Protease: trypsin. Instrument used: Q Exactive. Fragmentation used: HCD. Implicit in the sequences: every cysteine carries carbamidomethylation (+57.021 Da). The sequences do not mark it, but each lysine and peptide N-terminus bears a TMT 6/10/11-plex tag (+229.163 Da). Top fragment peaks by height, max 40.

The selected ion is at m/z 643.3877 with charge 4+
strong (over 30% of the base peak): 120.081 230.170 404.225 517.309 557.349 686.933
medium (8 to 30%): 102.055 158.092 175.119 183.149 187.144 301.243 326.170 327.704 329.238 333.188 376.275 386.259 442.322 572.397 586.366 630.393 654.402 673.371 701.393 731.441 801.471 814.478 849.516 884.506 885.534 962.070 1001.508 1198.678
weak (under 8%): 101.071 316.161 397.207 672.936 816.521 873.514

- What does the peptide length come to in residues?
  20 residues long.

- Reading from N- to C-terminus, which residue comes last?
  Arginine (R).

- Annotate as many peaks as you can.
  120.081  Imm-F
158.092  y1-NH3
175.119  y1
230.170  cleaved tag
301.243  a1
316.161  y3-NH3
326.170  int. IDP
329.238  b1
333.188  y3
397.207  int. PLDA
404.225  y4
442.322  b2
517.309  y5
557.349  b3
572.397  int. TIK
630.393  y6
654.402  b4
686.933  b8++
731.441  y7
801.471  b5
816.521  int. PFTIK
849.516  b11++
873.514  y9
884.506  b6-H2O
885.534  y15++
962.070  b14-H2O++
1198.678  y12

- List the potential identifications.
  VIDPFTIKPLDAATILASAR
Match probability: 99%
Further peaks fit a co-eluting peptide: GLGTDEQAIIDILANR [z=3] - y5 586.366, b5 673.371, y6 701.393, y7 814.478, b8 1001.508